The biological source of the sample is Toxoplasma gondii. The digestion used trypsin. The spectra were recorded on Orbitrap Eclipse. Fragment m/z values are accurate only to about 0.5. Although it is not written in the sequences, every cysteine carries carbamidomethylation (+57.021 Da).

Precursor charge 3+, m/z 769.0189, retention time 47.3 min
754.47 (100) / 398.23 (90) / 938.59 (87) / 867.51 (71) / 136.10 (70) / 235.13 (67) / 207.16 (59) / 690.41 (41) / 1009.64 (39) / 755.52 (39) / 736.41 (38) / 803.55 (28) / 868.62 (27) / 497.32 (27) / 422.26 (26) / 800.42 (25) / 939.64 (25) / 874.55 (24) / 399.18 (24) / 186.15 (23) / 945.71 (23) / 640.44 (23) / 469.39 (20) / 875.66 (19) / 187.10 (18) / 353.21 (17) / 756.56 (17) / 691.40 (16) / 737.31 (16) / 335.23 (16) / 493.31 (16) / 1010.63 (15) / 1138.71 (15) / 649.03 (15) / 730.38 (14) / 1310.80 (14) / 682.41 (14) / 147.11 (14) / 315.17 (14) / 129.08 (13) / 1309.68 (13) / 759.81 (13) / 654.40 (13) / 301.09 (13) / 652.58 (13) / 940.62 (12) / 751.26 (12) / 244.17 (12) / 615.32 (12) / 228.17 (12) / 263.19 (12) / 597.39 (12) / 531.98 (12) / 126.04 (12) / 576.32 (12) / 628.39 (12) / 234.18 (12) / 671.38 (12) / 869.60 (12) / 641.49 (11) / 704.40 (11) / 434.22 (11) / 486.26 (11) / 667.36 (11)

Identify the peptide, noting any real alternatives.
SFYVGQEGQGNEAAINM[Oxidation]ASTSK - confident, 99%

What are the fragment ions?
147.11 -> y1; 234.18 -> y2; 335.23 -> y3; 422.26 -> y4; 493.31 -> y5; 640.44 -> y6; 754.47 -> y7; 867.51 -> y8; 938.59 -> y9; 1009.64 -> y10; 1138.71 -> y11; 1309.68 -> y13; 235.13 -> b2; 398.23 -> b3; 497.32 -> b4; 682.41 -> b6; 649.03 -> b12^2; 736.41 -> y7-18; 945.71 -> y19-18^2; 207.16 -> a2; 469.39 -> a4; 654.40 -> a6; 136.10 -> imm. Y; 399.18 -> b3+i; 641.49 -> y6+i; 737.31 -> y7-18+i; 755.52 -> y7+i; 868.62 -> y8+i; 939.64 -> y9+i; 1010.63 -> y10+i

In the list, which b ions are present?
b2, b3, b4, b6 and b12.

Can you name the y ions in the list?
y1, y2, y3, y4, y5, y6, y7, y8, y9, y10, y11 and y13.